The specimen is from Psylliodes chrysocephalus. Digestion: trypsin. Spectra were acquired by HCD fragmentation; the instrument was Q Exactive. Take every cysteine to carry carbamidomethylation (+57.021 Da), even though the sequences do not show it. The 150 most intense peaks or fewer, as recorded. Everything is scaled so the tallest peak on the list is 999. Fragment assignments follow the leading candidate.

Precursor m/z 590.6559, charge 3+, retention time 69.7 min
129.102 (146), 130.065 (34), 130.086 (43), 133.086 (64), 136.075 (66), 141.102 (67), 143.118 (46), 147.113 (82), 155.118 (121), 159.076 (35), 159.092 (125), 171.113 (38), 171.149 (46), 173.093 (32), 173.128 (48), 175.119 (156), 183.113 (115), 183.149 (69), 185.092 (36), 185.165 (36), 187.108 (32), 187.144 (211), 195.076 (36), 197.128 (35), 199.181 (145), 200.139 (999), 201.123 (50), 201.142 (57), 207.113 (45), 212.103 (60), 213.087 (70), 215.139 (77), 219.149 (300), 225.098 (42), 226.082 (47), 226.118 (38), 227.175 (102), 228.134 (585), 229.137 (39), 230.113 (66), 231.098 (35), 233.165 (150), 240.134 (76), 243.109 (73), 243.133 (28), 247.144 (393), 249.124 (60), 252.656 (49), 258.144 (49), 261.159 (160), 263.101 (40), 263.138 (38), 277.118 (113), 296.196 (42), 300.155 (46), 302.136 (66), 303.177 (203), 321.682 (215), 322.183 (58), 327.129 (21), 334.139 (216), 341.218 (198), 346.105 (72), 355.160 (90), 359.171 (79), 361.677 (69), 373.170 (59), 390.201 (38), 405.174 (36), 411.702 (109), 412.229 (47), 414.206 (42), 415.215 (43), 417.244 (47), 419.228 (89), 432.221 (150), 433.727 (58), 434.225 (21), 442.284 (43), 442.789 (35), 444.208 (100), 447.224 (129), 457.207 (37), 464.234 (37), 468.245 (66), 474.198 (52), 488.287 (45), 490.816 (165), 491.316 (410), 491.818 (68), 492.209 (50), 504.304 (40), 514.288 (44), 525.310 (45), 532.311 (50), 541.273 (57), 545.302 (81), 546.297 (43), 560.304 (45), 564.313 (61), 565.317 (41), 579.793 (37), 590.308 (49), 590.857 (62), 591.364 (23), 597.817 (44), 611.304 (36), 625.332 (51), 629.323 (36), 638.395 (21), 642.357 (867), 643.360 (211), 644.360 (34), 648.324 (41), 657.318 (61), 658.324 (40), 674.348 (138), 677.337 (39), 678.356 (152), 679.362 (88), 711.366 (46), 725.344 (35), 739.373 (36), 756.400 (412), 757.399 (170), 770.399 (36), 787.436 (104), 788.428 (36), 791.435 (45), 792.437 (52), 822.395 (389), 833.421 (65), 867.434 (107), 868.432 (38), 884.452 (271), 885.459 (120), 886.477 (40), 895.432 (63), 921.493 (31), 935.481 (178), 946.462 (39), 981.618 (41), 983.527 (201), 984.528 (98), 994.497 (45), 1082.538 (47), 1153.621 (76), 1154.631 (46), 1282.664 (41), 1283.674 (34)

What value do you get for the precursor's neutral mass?
The expression (m/z − 1.00728) × 3 evaluates to 1768.946 Da.

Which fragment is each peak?
- 143.118: internal GI-CO
- 171.113: internal GI
- 175.119: y1
- 199.181: internal II-CO
- 200.139: a2
- 201.142: a2 M+1
- 212.103: internal NP
- 215.139: internal LE-CO
- 227.175: internal II
- 228.134: b2
- 229.137: b2 M+1
- 233.165: internal IF-CO
- 243.109: internal QN
- 243.133: internal LE
- 249.124: internal FE-CO
- 261.159: internal IF
- 277.118: internal FE
- 300.155: internal EGI
- 303.177: y2
- 321.682: y5^2
- 322.183: y5^2 M+1
- 334.139: internal FEG
- 341.218: b3
- 390.201: internal IFE
- 414.206: y3-H2O
- 432.221: y3
- 433.727: y7-H2O^2
- 434.225: y7-H2O^2 M+1
- 447.224: internal IFEG
- 468.245: internal PLEQ
- 488.287: b4
- 545.302: y4
- 625.332: y5-NH3
- 642.357: y5
- 643.360: y5 M+1
- 644.360: y5 M+2
- 657.318: b6-NH3
- 658.324: b6-NH3 M+1
- 674.348: b6
- 739.373: y6-NH3
- 756.400: y6
- 757.399: y6 M+1
- 787.436: b7
- 867.434: y7-NH3
- 868.432: y7-NH3 M+1
- 884.452: y7
- 885.459: y7 M+1
- 983.527: y8
- 984.528: y8 M+1
- 1153.621: y10
- 1154.631: y10 M+1
- 1282.664: y11
- 1283.674: y11 M+1

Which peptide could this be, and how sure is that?
1. NIIFEGIVQNPLEQR (very high, 99%)
Probable co-eluting peptide: VFLPNFWMK [z=2] - y1 147.113, b2 247.144, y3 464.234, y4 611.304, y5 725.344, y6 822.395, y7 935.481